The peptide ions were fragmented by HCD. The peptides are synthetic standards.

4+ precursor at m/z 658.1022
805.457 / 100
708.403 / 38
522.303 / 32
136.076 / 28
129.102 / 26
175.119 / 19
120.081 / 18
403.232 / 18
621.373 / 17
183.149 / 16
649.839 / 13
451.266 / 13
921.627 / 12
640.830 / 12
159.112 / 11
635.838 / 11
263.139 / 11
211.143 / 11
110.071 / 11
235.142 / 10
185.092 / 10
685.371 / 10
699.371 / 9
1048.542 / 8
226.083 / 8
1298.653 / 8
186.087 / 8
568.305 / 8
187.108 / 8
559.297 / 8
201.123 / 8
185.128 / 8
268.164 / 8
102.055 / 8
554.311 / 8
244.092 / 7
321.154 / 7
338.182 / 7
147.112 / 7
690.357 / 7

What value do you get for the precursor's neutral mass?
2628.380 Da = 4 × (m/z − 1.00728).

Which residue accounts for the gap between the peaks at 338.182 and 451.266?
The match is leucine or isoleucine (L/I): gap 113.084, residue mass 113.084.

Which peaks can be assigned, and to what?
y7 805.46; y6 708.40; y4 522.30; immonium Y 136.08; y1 175.12; immonium F 120.08; y7++ 403.23; y5 621.37; b11++ 649.84; y3 451.27; b11-H2O++ 640.83; int. SV-CO 159.11; int. VY 263.14; b2-NH3 211.14; int. VY-CO 235.14; int. PS 185.09; b12++ 699.37; y9 1048.54; int. NE-H2O 226.08; b11 1298.65; int. AN 186.09; b10++ 568.31; int. SV 187.11; b10-H2O++ 559.30; int. VT 201.12; int. LA 185.13; immonium E 102.06; int. NE 244.09; y2-NH3 321.15; y2 338.18; b12-H2O++ 690.36

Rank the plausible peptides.
KVTDKFTESVYVLANEPSVALYR
How sure: firm

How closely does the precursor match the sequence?
Against the calculated m/z of 658.1023, the error is -0.1 ppm.

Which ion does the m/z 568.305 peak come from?
The ion observed at m/z 568.305 is b10++. It represents the first 10 residues (KVTDKFTESV), charge 2+.

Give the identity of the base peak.
The ion y7 accounts for m/z 805.457: the last 7 residues (PSVALYR), charge 1+.